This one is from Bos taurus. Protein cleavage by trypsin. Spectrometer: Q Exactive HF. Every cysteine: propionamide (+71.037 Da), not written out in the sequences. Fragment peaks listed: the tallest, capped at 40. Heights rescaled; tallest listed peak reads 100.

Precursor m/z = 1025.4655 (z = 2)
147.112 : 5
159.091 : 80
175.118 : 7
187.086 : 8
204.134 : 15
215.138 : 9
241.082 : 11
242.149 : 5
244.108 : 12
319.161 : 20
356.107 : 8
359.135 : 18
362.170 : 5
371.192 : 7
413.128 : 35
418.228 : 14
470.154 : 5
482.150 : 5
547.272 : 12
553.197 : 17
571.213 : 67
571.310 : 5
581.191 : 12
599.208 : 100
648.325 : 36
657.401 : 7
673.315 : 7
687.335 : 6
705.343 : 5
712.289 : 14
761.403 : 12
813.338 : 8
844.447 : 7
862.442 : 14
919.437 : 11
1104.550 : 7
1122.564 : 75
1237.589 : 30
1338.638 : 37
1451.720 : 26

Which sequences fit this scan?
[-17.0265]-QEDGWLTDPYTLTEVDGK
Probability: 99%

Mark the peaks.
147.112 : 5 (y1)
159.091 : 80 (Imm-W)
175.118 : 7 (unknown)
187.086 : 8 (unknown)
204.134 : 15 (y2)
215.138 : 9 (int. LT)
241.082 : 11 (b2)
242.149 : 5 (unknown)
244.108 : 12 (int. GW)
319.161 : 20 (y3)
356.107 : 8 (b3)
359.135 : 18 (int. DGW)
362.170 : 5 (int. PYT)
371.192 : 7 (unknown)
413.128 : 35 (b4)
418.228 : 14 (y4)
470.154 : 5 (unknown)
482.150 : 5 (unknown)
547.272 : 12 (y5)
553.197 : 17 (unknown)
571.213 : 67 (a5)
571.310 : 5 (unknown)
581.191 : 12 (b5-H2O)
599.208 : 100 (b5)
648.325 : 36 (unknown)
657.401 : 7 (unknown)
673.315 : 7 (unknown)
687.335 : 6 (unknown)
705.343 : 5 (int. PYTLTE)
712.289 : 14 (b6)
761.403 : 12 (y7)
813.338 : 8 (b7)
844.447 : 7 (unknown)
862.442 : 14 (y8)
919.437 : 11 (unknown)
1104.550 : 7 (y10-H2O)
1122.564 : 75 (y10)
1237.589 : 30 (y11)
1338.638 : 37 (y12)
1451.720 : 26 (y13)